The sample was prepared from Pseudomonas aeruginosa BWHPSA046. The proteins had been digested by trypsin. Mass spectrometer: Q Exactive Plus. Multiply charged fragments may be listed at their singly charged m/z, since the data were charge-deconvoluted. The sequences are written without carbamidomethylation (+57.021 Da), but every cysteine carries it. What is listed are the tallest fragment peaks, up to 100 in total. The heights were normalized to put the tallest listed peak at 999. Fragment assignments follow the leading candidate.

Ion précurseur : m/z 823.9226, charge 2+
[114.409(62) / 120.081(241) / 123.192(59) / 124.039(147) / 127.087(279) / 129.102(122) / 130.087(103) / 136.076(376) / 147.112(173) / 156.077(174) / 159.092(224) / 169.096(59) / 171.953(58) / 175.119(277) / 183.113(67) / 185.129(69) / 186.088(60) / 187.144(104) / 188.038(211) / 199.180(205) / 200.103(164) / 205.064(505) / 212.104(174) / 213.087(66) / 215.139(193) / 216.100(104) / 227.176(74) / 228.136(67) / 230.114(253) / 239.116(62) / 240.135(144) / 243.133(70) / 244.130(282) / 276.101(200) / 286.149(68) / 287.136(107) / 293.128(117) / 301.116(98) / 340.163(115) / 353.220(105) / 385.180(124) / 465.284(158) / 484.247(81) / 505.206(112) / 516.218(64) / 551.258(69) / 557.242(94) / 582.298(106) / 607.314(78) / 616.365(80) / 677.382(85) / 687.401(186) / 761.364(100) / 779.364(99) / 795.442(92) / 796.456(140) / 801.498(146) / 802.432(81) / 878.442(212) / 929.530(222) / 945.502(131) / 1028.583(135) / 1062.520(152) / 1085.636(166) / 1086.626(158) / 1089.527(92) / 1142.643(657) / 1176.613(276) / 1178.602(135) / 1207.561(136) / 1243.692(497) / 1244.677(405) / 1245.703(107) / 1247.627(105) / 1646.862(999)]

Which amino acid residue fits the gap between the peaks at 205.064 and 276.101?
With a residue mass of 71.037, alanine (A) matches the gap of 71.037.

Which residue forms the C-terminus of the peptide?
Lysine (K)

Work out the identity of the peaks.
y1 +K (147.11), y5 (616.37), y6 +A (687.40), y8 +EL (929.53), y9 +V (1028.58), y11 +GG (1142.64), y12 +T (1243.69), b2 +GM(ox) (205.06), b3 +A (276.10), b5 +QT (505.21), y1-H2O (129.10), y1-NH3 (130.09), b3-CH4SO (212.10), b4-CH4SO (340.16), internal QTG (287.14)

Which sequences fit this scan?
GM(ox)AQTGGVELANELLK
Est. probability: 99%

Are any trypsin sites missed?
Zero missed sites.